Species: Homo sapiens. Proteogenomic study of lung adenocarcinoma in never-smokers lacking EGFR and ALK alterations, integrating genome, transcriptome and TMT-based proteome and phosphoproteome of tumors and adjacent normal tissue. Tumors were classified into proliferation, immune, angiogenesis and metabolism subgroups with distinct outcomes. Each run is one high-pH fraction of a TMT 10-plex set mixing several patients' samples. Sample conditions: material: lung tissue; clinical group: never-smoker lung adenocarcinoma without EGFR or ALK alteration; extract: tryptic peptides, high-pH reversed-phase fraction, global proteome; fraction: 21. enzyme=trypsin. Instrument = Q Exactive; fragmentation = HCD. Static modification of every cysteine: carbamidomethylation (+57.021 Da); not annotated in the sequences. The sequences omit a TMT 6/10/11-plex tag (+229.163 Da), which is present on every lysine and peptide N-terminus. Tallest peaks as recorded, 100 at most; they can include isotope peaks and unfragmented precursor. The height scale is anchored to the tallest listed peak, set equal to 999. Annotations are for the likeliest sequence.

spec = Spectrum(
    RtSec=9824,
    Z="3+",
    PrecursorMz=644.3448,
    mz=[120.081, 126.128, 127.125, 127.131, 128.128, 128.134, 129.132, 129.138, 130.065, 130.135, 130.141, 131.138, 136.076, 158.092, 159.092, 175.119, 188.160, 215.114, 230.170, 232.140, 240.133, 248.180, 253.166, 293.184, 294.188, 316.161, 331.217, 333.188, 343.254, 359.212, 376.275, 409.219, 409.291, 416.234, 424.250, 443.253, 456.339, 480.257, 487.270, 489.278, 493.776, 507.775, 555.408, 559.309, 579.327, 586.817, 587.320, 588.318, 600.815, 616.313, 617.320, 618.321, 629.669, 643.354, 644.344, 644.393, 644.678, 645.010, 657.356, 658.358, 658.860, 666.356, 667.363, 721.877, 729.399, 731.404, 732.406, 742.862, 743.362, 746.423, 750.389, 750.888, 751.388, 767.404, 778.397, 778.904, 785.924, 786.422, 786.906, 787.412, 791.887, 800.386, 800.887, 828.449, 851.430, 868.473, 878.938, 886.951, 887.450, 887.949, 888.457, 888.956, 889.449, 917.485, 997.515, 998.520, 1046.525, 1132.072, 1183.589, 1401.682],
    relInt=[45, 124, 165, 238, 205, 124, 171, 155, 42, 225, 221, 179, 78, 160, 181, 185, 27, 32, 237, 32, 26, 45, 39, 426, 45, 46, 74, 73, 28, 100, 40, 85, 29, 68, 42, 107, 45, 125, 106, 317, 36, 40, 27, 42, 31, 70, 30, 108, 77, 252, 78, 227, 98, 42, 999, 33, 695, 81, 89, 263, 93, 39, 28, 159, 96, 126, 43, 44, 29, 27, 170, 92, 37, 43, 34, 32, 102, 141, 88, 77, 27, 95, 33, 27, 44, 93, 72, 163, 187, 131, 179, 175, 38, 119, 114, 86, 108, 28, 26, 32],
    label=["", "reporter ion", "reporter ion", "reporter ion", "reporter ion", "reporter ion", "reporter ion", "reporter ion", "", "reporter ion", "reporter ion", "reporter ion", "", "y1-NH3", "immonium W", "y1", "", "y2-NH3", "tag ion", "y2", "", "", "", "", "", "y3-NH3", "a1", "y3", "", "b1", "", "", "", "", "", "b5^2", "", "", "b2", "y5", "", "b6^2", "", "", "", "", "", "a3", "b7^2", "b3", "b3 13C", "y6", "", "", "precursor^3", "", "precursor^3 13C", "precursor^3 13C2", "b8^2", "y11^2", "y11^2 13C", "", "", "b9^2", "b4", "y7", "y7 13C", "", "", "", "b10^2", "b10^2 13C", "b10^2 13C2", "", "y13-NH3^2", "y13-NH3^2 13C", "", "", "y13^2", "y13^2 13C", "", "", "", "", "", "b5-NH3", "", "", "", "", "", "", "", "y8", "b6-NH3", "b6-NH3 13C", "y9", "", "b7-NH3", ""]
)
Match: EQELREWIEGVTGR (99%)
Chemical formula: C81[13C]4H136N23[15N]O27; Calculated monoisotopic mass: 1930.0111 Da; Backbone bonds with an ion: 13 of 13; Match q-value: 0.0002; Protein: Calponin-1 (CNN1, P51911); Protein's organism: Homo sapiens; Stretches of unproven order: none